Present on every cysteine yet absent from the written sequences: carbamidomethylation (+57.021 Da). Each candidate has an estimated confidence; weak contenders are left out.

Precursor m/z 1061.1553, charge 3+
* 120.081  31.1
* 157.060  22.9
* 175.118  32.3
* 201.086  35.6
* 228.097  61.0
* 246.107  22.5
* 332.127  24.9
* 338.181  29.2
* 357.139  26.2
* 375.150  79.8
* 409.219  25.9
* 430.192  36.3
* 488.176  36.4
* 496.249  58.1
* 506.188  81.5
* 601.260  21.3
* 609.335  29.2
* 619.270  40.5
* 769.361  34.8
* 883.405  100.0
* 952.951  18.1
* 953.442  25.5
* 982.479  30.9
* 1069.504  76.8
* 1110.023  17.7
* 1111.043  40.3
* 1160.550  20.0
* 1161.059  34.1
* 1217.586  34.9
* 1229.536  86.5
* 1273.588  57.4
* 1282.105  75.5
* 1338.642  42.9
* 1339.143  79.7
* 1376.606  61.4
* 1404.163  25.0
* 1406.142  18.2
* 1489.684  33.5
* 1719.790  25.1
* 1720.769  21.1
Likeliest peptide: SSAEMIENTNSLGKTELFCSVNCLSAYR
Estimated probability: 0.99
Modifications: only the fixed ones; Elemental formula: C132H213N37O48S3; Bonds covered: 21 of 27; Protein: Zinc finger MYM-type protein 4 (ZMYM4, Q5VZL5); Protein's organism: Homo sapiens
Peak identities: imm F = 120.081 | b(2)-H2O = 157.060 | y(1) = 175.118 | int AE = 201.086 | b(3)-H2O = 228.097 | b(3) = 246.107 | int AEM = 332.127 | y(2) = 338.181 | b(4)-H2O = 357.139 | b(4) = 375.150 | y(3) = 409.219 | b(5)-H2O = 488.176 | y(4) = 496.249 | b(5) = 506.188 | b(6)-H2O = 601.260 | y(5) = 609.335 | b(6) = 619.270 | y(6) = 769.361 | y(7) = 883.405 | y(16)++ = 952.951 | y(8) = 982.479 | y(9) = 1069.504 | y(19)++ = 1110.023 | y(20)++ = 1160.550 | y(20)++ isotope = 1161.059 | y(21)++ = 1217.586 | y(10) = 1229.536 | y(22)-NH3++ = 1273.588 | y(22)++ = 1282.105 | y(23)++ = 1338.642 | y(23)++ isotope = 1339.143 | y(11) = 1376.606 | y(24)++ = 1404.163 | y(12) = 1489.684 | y(14) = 1719.790

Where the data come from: Taxonomy: Homo sapiens. The sample: extract: whole proteome; method: triplex SILAC (light/medium/heavy), basic reversed-phase fractionation, Q Exactive; silac mix: light lenalidomide 1 uM, medium lenalidomide 10 uM, heavy DMSO; fraction: 15. The sample was digested using trypsin. Fragmentation: HCD.